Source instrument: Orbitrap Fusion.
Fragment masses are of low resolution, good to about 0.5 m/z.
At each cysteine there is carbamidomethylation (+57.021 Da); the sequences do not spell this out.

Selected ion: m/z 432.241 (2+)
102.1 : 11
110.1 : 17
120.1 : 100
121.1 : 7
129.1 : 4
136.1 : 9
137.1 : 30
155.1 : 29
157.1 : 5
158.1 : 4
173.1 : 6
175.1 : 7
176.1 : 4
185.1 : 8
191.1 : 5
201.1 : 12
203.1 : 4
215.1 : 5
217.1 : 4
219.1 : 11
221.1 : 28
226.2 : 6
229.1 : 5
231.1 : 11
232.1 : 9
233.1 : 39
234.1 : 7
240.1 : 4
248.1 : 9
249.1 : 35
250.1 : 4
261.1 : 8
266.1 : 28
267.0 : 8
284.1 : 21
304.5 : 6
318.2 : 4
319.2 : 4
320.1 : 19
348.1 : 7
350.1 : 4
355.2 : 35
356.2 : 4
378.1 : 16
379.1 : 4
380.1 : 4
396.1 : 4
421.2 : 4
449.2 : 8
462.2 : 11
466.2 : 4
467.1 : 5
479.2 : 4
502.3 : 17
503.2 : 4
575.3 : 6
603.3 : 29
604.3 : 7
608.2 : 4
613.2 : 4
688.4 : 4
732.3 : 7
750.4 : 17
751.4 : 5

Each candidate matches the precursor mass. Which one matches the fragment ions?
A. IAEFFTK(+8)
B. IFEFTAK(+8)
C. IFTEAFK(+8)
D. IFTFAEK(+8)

D. Number of matched b and y ions: 4 for A, 5 for B, 5 for C and 7 for D.

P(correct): 99%
Assignments: 120.1 -> immonium F | 137.1 -> y1-H2O | 155.1 -> y1 | 233.1 -> a2 | 261.1 -> b2 | 266.1 -> y2-H2O | 284.1 -> y2 | 355.2 -> y3 | 356.2 -> y3 13C | 502.3 -> y4 | 503.2 -> y4 13C | 603.3 -> y5 | 604.3 -> y5 13C | 732.3 -> y6-H2O | 750.4 -> y6 | 751.4 -> y6 13C